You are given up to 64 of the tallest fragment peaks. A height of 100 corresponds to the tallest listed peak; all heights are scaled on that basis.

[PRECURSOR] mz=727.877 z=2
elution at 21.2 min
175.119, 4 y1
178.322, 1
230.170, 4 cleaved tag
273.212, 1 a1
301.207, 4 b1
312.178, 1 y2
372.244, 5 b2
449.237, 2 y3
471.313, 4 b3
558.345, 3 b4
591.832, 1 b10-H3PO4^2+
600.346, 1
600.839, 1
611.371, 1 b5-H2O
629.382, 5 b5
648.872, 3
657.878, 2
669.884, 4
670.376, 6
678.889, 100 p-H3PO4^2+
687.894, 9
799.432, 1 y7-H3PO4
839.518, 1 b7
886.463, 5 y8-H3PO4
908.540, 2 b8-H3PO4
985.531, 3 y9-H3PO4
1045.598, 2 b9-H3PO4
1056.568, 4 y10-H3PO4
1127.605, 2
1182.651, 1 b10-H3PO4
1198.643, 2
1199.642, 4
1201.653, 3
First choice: [TMT6plex]-AAVSAPLS[Phospho]HHR [0.99]
Molecular formula: C57[13C]4H101N19[15N]O19P; Protein match: Histidine-rich calcium-binding protein (Hrc, Q9WVE4)

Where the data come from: Source species: Mus musculus. Sample details: strain: C57BL/6J; material: quadriceps muscle; extract: TiO2 phosphopeptide enrichment (acetyl-lysine flow-through); sex: male; mixed groups: young, aged, aged + Corylin, pooled reference. Enzyme used for proteolysis: trypsin. Acquisition instrument: Orbitrap Fusion Lumos.